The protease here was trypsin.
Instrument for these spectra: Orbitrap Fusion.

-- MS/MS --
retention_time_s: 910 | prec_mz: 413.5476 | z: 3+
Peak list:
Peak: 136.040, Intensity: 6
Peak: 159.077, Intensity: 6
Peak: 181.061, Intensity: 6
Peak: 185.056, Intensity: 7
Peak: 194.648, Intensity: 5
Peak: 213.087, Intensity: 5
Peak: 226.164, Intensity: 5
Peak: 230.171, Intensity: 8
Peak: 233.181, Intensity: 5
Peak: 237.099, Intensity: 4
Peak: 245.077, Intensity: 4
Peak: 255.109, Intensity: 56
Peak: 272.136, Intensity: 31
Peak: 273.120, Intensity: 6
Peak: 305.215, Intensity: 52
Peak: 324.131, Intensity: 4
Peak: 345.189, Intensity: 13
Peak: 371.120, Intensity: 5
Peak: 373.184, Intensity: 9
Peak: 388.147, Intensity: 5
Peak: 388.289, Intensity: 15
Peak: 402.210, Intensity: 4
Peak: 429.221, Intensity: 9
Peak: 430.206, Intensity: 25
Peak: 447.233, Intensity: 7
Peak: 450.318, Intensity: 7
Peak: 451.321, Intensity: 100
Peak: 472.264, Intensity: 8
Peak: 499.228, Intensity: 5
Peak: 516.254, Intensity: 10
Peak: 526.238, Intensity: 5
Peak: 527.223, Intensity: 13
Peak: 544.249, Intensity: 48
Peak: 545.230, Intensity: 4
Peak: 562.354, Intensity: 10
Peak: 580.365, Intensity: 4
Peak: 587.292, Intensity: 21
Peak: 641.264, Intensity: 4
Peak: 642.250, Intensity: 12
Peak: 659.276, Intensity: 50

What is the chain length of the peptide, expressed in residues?
8 residues in total.

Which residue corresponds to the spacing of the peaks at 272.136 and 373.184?
The step is 101.048; threonine (T) has residue mass 101.048 and matches it.

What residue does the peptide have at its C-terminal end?
Lysine, symbol K.

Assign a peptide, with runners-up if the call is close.
DRTGNDEK[TMTpro]
Confidence in the match: almost certain, 99%

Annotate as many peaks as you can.
451.32 is y1, 226.16 is y1 2+, 580.37 is y2, 272.14 is b2, 373.18 is b3, 430.21 is b4, 544.25 is b5, 659.28 is b6, 562.35 is y2-H2O, 255.11 is b2-NH3, 526.24 is b5-H2O, 527.22 is b5-NH3, 641.26 is b6-H2O, 642.25 is b6-NH3, 345.19 is a3, 402.21 is a4, 516.25 is a5, 159.08 is int(TG), 245.08 is int(DE), 273.12 is int(TGN), 388.15 is int(TGND), 429.22 is int(RTGN), 305.22 is intact tag

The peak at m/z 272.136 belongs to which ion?
That's b2 at m/z 272.136, in other words the first 2 residues (DR), charge 1+.

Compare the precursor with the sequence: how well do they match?
-1.1 ppm, based on a calculated m/z of 413.5481.

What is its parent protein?
Microtubule-associated protein tau (Mapt, P10637), residues 357 to 364.